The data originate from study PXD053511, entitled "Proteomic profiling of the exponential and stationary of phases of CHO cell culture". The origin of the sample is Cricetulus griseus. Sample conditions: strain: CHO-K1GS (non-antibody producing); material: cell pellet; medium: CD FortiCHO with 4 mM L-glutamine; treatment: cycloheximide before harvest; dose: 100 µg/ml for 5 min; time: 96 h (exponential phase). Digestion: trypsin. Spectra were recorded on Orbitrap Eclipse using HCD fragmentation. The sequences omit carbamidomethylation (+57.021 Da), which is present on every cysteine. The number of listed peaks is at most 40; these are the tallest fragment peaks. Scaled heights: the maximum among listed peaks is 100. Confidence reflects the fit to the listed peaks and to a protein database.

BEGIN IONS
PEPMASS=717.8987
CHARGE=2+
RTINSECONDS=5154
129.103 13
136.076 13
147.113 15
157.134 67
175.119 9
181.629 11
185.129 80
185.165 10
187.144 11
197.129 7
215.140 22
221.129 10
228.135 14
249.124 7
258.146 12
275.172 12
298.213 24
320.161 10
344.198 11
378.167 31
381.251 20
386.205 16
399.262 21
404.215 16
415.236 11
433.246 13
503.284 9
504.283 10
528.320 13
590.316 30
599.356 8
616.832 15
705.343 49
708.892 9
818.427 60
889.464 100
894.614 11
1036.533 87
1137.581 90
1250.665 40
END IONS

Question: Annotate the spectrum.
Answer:
* 129.10 = y1-H2O
* 147.11 = y1
* 157.13 = a2
* 185.13 = b2
* 187.14 = int(LT-CO)
* 197.13 = int(LT-H2O)
* 215.14 = int(LT)
* 221.13 = int(TF-CO)
* 249.12 = int(TF)
* 258.15 = y2-NH3
* 275.17 = y2
* 298.21 = b3
* 320.16 = int(TFA)
* 381.25 = b4-H2O
* 386.21 = y3-H2O
* 399.26 = b4
* 404.22 = y3
* 433.25 = int(LTFA)
* 503.28 = y4
* 528.32 = b5-H2O
* 590.32 = y5
* 599.36 = b6-H2O
* 616.83 = y11-H2O(2+)
* 705.34 = y6
* 708.89 = precursor-H2O(2+)
* 818.43 = y7
* 889.46 = y8
* 1036.53 = y9
* 1137.58 = y10
* 1250.67 = y11

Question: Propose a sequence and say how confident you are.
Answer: AILTFALDSVEQK
Confidence: 99%
Other candidates: none found

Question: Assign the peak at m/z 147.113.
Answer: It is y1 at m/z 147.113: the last residue (K), charge 1+.

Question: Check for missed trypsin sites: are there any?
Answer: Count: 0.

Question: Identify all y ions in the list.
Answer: y1, y2, y3, y4, y5, y6, y7, y8, y9, y10 and y11.

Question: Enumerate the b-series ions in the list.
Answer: b2, b3 and b4.